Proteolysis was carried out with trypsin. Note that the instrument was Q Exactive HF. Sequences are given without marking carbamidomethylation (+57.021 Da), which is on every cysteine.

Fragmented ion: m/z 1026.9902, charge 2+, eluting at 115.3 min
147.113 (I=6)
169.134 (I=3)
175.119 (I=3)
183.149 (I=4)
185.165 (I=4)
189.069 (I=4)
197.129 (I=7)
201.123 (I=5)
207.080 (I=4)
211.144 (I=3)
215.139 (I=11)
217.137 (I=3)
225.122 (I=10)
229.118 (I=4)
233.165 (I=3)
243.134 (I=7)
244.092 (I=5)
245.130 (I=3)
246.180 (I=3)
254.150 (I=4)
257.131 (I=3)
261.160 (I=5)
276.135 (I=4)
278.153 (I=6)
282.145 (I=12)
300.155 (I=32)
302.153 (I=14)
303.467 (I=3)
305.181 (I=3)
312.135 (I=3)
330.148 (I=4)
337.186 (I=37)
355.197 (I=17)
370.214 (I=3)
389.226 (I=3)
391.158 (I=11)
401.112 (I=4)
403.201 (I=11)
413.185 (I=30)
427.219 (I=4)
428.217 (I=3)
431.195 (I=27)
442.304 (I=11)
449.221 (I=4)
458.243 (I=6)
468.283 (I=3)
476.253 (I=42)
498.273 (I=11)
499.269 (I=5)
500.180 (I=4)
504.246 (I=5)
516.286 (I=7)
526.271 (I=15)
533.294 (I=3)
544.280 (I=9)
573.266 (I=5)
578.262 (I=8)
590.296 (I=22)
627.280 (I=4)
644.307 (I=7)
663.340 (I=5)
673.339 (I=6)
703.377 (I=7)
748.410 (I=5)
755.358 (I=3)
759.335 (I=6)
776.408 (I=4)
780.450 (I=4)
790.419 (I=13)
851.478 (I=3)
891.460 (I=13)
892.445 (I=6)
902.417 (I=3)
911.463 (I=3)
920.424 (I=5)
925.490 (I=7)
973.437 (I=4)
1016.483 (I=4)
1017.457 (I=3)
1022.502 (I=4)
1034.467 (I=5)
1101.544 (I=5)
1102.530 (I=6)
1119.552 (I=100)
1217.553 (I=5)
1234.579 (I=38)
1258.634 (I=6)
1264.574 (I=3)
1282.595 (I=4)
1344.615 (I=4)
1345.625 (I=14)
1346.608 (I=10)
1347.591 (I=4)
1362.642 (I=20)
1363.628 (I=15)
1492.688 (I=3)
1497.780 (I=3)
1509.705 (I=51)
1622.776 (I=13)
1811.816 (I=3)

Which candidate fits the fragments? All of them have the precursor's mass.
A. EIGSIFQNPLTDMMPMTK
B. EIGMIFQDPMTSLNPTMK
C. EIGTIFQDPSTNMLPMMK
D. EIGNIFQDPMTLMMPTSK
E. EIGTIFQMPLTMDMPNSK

The peptide is EIGMIFQDPMTSLNPTMK (B). Ion types: b and y; matched: 4 for A, 18 for B, 5 for C, 3 for D and 4 for E.

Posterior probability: 0.99
Matched peaks:
- y(10), 1119.552
- y(13), 1509.705
- y(4), 476.253
- y(11), 1234.579
- b(3), 300.155
- b(4)-H2O, 413.185
- b(4), 431.195
- y(5), 590.296
- y(12), 1362.642
- b(5)-H2O, 526.271
- internal IGM, 302.153
- y(14), 1622.776
- y(7), 790.419
- y(8), 891.460
- b(3)-H2O, 282.145
- a(4), 403.201
- a(2), 215.139
- internal FQD, 391.158
- b(2)-H2O, 225.122
- b(5), 544.280
- internal PMTSLN, 644.307
- y(6), 703.377
- a(5), 516.286
- b(2), 243.134
- y(10)-NH3, 1102.530
- y(4)-H2O, 458.243
- y(2), 278.153
- y(1), 147.113
- b(6)-H2O, 673.339
- internal IF, 261.160
- internal IFQD, 504.246
- y(5)-NH3, 573.266
- y(10)-H2O, 1101.544
- internal SL, 201.123
- y(11)-NH3, 1217.553
- internal QD, 244.092
- internal FQ, 276.135
- y(12)-H2O, 1344.615
- internal GM, 189.069
- internal GMIF, 449.221
- internal PMT, 330.148
- y(9), 1022.502
- internal MI, 245.130
- internal IF-CO, 233.165
- internal MI-CO, 217.137
- y(13)-NH3, 1492.688
- internal PMT-H2O, 312.135
- y(13)²⁺, 755.358